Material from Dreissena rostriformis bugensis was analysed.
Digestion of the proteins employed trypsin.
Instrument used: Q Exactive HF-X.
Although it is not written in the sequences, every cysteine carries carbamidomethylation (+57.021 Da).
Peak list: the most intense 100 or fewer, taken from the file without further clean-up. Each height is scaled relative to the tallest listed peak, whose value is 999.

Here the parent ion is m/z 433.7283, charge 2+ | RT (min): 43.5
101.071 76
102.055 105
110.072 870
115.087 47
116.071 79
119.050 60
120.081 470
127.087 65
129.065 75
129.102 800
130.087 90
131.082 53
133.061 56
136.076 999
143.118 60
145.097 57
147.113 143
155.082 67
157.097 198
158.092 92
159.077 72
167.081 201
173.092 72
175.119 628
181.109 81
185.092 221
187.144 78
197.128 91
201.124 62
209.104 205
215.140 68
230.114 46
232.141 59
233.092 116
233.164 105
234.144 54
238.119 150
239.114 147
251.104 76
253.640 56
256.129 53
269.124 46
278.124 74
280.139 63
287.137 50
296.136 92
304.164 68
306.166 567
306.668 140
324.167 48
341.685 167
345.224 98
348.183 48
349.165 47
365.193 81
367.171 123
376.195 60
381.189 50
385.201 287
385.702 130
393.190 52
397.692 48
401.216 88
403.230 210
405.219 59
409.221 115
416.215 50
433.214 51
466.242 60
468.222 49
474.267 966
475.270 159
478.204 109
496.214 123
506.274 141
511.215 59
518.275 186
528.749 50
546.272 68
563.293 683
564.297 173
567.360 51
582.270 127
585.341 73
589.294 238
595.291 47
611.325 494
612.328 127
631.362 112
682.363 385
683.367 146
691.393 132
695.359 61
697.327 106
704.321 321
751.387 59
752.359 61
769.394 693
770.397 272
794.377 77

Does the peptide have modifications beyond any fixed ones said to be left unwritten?
No, none to report.

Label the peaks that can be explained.
y1 +R (175.119); y2 +E (304.164); y3 +V (403.230); y4 +A (474.267); y5 +H (611.325); y5^2 (306.166); y6 +A (682.363); y6^2 (341.685); y7 +S (769.394); y7^2 (385.201); b2 +PS (185.092); b3 +A (256.129); b4 +H (393.190); b6 +AV (563.293); y1-17 (158.092); y2-17 (287.137); y7-18 (751.387); y7-18^2 (376.195); b2-18 (167.081); b3-18 (238.119); a2 (157.097); a4 (365.193); SA-28 internal (131.082); SA internal (159.077); AH-28 internal (181.109); AH internal (209.104); SAH-18 internal (278.124); AHA internal (280.139); SAH internal (296.136); SAHA internal (367.171); immonium E (102.055); immonium H (110.072); y5^2 M+1 (306.668); y7^2 M+1 (385.702); y4 M+1 (475.270); b6 M+1 (564.297); y5 M+1 (612.328); y6 M+1 (683.367); y7 M+1 (770.397)

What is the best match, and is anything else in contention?
PSAHAVER, near certain

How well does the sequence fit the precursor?
The theoretical value, m/z 433.7276, yields a relative error of +1.7 ppm.